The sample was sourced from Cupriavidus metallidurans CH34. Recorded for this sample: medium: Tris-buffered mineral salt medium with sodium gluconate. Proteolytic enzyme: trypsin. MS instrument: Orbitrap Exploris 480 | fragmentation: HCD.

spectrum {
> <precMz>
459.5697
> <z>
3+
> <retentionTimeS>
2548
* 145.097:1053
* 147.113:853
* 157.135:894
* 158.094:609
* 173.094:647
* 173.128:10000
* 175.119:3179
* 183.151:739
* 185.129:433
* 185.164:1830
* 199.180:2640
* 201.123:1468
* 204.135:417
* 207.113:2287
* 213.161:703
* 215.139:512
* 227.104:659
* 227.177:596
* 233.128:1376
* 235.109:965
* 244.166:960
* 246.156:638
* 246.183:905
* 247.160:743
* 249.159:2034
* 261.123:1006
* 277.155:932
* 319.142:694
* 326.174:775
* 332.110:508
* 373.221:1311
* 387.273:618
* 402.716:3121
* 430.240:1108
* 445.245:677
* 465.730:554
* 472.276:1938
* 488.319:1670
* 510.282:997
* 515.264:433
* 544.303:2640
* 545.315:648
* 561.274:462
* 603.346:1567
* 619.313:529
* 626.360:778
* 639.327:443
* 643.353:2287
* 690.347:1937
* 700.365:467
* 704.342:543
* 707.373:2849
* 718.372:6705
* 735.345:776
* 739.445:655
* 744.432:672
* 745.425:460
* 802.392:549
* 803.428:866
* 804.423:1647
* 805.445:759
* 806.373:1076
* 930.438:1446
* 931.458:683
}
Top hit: AYIVGAYEHPTR
Estimated probability: 0.99
PTMs: none
Monoisotopic mass: 1375.6884 Da
Precursor error: -0.9 ppm
Intensity explained: 15%
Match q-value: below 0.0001
Order taken from the database: A1-Y2, G5-A6, P10-T11
Fragment assignments: 158.094 y1-NH3; 175.119 y1; 207.113 a2; 235.109 b2; 373.221 y3; 465.730 y8 2+; 510.282 y4; 515.264 y9 2+; 639.327 y5; 802.392 y6; 930.438 y8